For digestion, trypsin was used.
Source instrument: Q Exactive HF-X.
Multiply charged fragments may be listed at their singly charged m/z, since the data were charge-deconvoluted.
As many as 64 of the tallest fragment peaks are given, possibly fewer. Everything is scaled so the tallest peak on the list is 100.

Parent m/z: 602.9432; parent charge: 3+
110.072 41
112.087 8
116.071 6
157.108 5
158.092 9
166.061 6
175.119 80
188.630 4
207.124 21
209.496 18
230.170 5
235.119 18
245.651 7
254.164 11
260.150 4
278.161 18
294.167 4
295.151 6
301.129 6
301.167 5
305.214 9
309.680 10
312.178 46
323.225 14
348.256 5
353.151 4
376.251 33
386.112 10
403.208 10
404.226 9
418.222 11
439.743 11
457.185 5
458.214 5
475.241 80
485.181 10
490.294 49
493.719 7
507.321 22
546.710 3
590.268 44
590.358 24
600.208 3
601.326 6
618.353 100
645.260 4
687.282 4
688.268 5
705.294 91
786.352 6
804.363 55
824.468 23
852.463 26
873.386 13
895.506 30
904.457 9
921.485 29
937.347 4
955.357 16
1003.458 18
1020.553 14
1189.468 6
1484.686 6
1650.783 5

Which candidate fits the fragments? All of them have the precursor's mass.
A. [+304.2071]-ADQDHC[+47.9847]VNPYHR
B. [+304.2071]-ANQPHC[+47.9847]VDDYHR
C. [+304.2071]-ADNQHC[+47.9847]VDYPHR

The answer is B. Match counts for b and y ions: 4 for A, 15 for B and 3 for C.

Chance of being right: 0.90
Marked peaks: 175.12 y1, 312.18 y2, 475.24 y3, 590.27 y4, 705.29 y5, 353.15 y5++, 804.36 y6, 955.36 y7, 546.71 y8++, 1189.47 y9, 376.25 b1, 490.29 b2, 618.35 b3, 852.46 b5, 1003.46 b6, 157.11 y1-H2O, 158.09 y1-NH3, 294.17 y2-H2O, 295.15 y2-NH3, 458.21 y3-NH3, 687.28 y5-H2O, 688.27 y5-NH3, 786.35 y6-H2O, 937.35 y7-H2O, 601.33 b3-NH3, 418.22 b5-NH3++, 493.72 b6-NH3++, 348.26 a1, 590.36 a3, 824.47 a5, 207.12 internal PH-CO, 235.12 internal PH, 301.13 internal YH, 386.11 internal PHC[+47.9847], 485.18 internal PHC[+47.9847]V, 600.21 internal PHC[+47.9847]VD, 110.07 immonium H, 112.09 immonium R-NH3, 305.21 whole tag